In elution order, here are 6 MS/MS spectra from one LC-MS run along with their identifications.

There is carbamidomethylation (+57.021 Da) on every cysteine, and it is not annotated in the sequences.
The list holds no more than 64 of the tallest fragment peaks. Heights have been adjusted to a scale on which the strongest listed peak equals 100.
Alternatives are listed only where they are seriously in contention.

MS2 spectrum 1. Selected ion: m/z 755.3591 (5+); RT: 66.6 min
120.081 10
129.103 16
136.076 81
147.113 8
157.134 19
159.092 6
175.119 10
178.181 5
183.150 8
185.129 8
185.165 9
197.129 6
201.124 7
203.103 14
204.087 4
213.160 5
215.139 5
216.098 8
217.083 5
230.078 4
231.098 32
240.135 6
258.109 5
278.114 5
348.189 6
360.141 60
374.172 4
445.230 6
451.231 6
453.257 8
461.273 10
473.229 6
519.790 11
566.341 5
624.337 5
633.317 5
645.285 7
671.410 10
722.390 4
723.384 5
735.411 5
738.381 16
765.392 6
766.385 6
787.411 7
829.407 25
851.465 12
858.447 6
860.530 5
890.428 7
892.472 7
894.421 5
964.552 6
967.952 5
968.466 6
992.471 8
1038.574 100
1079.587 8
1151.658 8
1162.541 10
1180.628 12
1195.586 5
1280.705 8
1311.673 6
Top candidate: AIEKGTNDYYNDPNGNHLTESQMTDLINYAKDK 0.90
Modifications: none
Monoisotopic mass: 3771.7322 Da
Error: +7.1 ppm
Precursor neutral mass: 3771.759 Da
Identified fragments: y1-H2O 129.10 | immonium Y 136.08 | y1 147.11 | a2 157.13 | b2 185.13 | y4 461.27 | y5 624.34 | internal-PNGNHL 633.32 | y6 738.38 | b8 829.41 | y7 851.47 | y8 964.55 | b9 992.47 | y10 1180.63 | y11 1311.67

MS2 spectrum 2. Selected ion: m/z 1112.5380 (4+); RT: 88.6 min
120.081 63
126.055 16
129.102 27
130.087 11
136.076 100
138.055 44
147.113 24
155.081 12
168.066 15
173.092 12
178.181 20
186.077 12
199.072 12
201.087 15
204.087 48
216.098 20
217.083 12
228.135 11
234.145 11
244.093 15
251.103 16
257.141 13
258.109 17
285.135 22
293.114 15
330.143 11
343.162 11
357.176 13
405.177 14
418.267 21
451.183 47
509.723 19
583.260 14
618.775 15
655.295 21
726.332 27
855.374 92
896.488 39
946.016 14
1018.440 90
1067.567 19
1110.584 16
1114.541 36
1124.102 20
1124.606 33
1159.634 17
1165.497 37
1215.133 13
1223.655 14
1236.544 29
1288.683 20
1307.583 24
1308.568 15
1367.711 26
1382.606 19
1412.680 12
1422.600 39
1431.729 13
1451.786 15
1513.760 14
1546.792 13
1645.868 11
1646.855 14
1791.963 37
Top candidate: HFANANAEYFAADYESAEQALNEVPKDLNRYTAESVTAVK 0.90
Modifications: none
Monoisotopic mass: 4446.1040 Da
Error: +4.2 ppm
Precursor neutral mass: 4446.123 Da
Identified fragments: immonium F 120.08 | y1-H2O 129.10 | y1-NH3 130.09 | immonium Y 136.08 | y1 147.11 | internal-TA-H2O 155.08 | internal-TA 173.09 | internal-ES-H2O 199.07 | internal-AE 201.09 | internal-NE-CO 216.10 | internal-ES 217.08 | internal-LN 228.14 | internal-NE 244.09 | a2 257.14 | internal-EQ 258.11 | b2 285.14 | internal-EY 293.11 | internal-NEV 343.16 | internal-LNE 357.18 | internal-FAAD 405.18 | y4 418.27 | internal-YESA 451.18 | b9^2+ 509.72 | b10^2+ 583.26 | b11^2+ 618.78 | b6 655.30 | b7 726.33 | b8 855.37 | y16^2+ 896.49 | y17^2+ 946.02 | b9 1018.44 | y19^2+ 1067.57 | y20^2+ 1124.10 | y20^2+ 13C 1124.61 | b10 1165.50 | y22-NH3^2+ 1215.13 | y22^2+ 1223.66 | b11 1236.54 | b12 1307.58 | b13 1422.60 | y26^2+ 1431.73 | y13 1451.79 | y16 1791.96

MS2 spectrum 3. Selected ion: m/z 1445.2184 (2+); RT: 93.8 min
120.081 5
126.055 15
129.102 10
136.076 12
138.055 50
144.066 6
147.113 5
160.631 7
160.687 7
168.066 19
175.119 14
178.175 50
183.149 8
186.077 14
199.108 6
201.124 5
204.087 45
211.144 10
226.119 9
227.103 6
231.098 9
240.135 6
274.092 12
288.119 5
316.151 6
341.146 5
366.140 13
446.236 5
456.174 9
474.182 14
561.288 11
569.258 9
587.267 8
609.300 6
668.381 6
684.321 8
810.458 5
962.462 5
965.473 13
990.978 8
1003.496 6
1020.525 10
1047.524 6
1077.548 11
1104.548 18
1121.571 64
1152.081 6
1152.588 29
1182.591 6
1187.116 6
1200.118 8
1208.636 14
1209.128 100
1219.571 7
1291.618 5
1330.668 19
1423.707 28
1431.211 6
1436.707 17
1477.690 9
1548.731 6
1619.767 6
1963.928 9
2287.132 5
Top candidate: TEGADIPIIGGMVAAWADTPSARYSPSR 0.90
Modifications: none
Monoisotopic mass: 2888.4127 Da
Error: +3.3 ppm
Precursor neutral mass: 2888.422 Da
Identified fragments: immonium Y 136.08 | y1 175.12 | b2 231.10 | b3 288.12 | b4-H2O 341.15 | y4 446.24 | b5-H2O 456.17 | b5 474.18 | b6-H2O 569.26 | b6 587.27 | y5 609.30 | b7 684.32 | y9-NH3 1003.50 | y9 1020.53 | y10-NH3 1104.55 | y10 1121.57 | y22^2+ 1152.08 | y23-NH3^2+ 1200.12 | y23^2+ 1208.64 | y11-NH3 1219.57 | precursor-NH3^2+ 1436.71

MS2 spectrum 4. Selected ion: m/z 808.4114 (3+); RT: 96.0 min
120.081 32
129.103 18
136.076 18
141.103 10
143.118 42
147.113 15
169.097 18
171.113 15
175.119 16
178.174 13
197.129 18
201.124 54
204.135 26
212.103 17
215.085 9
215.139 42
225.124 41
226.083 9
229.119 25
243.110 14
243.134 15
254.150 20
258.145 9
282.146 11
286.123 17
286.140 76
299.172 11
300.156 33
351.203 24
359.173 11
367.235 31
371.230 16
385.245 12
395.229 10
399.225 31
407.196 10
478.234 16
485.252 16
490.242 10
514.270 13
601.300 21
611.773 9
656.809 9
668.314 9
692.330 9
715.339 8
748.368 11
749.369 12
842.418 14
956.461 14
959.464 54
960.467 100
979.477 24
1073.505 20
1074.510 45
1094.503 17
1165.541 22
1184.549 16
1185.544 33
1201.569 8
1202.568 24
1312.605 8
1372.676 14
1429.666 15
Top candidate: DIGLIPAINSPGHMDAMLVAMEK 0.90
Modifications: none
Monoisotopic mass: 2422.2059 Da
Error: +2.7 ppm
Precursor neutral mass: 2422.212 Da
Identified fragments: y1-H2O 129.10 | y1 147.11 | a2 201.12 | b2 229.12 | a3 258.15 | b3 286.14 | internal-AIN 299.17 | a4 371.23 | b4 399.23 | y3 407.20 | y4 478.23 | y13^2+ 715.34 | y18^2+ 956.46 | y13 1429.67
Apparently also in the isolation window: ELGIQNPNFSYFGK/2 at m/z 807.41, with y2 204.14 | b2 243.13 | b3 300.16 | y3 351.20 | y4 514.27 | y5 601.30 | y6 748.37 | y8 959.46 | y9 1073.51 | y10 1201.57

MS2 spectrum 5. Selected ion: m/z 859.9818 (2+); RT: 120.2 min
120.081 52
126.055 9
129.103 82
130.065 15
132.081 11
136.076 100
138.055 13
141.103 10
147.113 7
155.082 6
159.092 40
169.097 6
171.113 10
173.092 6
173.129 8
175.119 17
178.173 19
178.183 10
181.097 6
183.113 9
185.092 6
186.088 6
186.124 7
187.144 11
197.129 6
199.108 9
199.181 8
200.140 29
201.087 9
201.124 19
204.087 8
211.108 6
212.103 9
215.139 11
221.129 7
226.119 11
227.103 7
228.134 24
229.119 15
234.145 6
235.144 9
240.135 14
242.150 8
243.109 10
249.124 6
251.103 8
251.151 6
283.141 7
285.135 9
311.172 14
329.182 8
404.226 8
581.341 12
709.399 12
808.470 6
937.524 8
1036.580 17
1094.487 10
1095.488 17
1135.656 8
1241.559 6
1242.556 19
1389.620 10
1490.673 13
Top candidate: EVINQVVEVGAPVTHK 0.90
Modifications: none
Monoisotopic mass: 1717.9363 Da
Error: +7.4 ppm
Precursor neutral mass: 1717.949 Da
Identified fragments: y1-H2O 129.10 | y1 147.11 | a2 201.12 | b2-H2O 211.11 | b2 229.12 | y5 581.34 | y7 709.40 | y8 808.47 | y10 1036.58 | y11 1135.66
Apparently also in the isolation window: NITFFSTNCVEGTAR/2 at m/z 858.91, with y1 175.12 | b2 228.13 | b3 329.18 | y4 404.23 | y10 1094.49 | y11 1241.56

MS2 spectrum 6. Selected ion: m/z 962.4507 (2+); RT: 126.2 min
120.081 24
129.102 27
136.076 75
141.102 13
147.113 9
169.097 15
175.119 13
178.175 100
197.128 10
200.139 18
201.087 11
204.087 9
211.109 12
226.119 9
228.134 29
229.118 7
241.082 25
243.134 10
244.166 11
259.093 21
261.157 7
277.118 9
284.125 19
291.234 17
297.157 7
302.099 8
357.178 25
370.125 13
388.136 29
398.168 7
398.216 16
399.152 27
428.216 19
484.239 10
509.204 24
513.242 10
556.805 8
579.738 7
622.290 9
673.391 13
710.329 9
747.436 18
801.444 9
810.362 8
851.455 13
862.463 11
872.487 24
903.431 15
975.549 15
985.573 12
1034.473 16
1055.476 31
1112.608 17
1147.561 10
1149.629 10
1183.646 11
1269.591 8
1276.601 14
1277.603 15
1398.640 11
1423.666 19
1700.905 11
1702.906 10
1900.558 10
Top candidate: EEEIFELMTAFADHNK 0.99
Modifications: none
Monoisotopic mass: 1922.8720 Da
Error: +7.7 ppm
Precursor neutral mass: 1922.887 Da
Identified fragments: immonium F 120.08 | y1-H2O 129.10 | y1 147.11 | b2-H2O 241.08 | b2 259.09 | y2 261.16 | b3-H2O 370.13 | b3 388.14 | y3 398.22 | y4 513.24 | y8 903.43 | y9 1034.47 | y10 1147.56 | y11 1276.60 | y11 13C 1277.60 | y12 1423.67
Apparently also in the isolation window: KGSITSVQAIYVPADDLTDPAPATTFAHLDATTVLSR/4 at m/z 961.51, with y1 175.12 | b7 673.39 | y7 747.44 | b8 801.44 | y8 862.46 | b9 872.49 | y9 975.55 | b10 985.57 | y10 1112.61 | y11 1183.65 | y16 1700.91

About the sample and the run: Protease: trypsin. Fragmentation was carried out by HCD, with Orbitrap Fusion Lumos as the instrument.